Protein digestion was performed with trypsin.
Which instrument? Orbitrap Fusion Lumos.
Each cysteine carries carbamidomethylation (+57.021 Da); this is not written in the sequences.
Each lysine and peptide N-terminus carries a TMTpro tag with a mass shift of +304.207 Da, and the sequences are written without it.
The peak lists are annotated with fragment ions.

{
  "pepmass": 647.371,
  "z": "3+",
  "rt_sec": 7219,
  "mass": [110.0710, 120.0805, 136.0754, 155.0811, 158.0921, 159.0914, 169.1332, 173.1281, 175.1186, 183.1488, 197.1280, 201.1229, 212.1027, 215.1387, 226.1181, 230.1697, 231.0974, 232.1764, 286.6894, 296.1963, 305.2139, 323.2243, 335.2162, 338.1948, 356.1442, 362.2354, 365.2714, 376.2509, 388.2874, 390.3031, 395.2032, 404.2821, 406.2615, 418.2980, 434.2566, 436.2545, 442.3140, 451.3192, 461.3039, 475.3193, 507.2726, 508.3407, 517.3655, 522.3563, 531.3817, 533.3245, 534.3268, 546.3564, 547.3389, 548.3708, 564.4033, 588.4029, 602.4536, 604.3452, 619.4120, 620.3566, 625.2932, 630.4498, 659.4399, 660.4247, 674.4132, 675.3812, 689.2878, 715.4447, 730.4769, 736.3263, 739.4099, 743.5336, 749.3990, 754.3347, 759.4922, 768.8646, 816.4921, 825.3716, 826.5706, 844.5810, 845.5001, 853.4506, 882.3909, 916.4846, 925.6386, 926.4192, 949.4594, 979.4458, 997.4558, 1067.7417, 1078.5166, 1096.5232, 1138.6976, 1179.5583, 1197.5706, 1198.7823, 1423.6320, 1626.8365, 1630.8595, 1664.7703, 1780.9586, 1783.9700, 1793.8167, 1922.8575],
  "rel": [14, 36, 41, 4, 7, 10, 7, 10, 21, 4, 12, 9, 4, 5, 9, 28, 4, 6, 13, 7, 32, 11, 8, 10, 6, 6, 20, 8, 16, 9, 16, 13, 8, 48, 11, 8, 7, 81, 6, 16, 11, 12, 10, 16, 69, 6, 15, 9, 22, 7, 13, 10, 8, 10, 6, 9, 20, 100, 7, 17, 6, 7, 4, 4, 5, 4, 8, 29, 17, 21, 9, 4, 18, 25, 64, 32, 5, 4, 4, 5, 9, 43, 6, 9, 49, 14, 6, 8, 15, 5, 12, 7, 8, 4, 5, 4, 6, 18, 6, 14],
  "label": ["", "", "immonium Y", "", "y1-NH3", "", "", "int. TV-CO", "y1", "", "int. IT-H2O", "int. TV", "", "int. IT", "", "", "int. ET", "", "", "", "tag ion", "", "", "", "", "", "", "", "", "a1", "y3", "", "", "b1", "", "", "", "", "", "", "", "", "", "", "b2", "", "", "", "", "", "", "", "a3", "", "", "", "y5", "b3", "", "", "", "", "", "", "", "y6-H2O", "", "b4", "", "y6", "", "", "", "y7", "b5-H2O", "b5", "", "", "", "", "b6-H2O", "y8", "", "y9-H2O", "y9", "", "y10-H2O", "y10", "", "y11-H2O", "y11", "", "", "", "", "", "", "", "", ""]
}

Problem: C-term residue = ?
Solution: That is arginine (R).

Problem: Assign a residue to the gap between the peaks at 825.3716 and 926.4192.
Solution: The residue matching the gap of 101.0476 is threonine (T), residue mass 101.0477.

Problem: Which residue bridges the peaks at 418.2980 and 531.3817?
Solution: Difference 113.0837, in line with leucine or isoleucine (L/I) (residue mass 113.0841).

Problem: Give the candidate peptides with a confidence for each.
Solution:
1. LLVITVATAETEGYR (confidence 0.99)

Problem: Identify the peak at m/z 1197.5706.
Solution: m/z 1197.5706: y11, the last 11 residues (TVATAETEGYR), charge 1+.

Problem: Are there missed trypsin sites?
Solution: None present.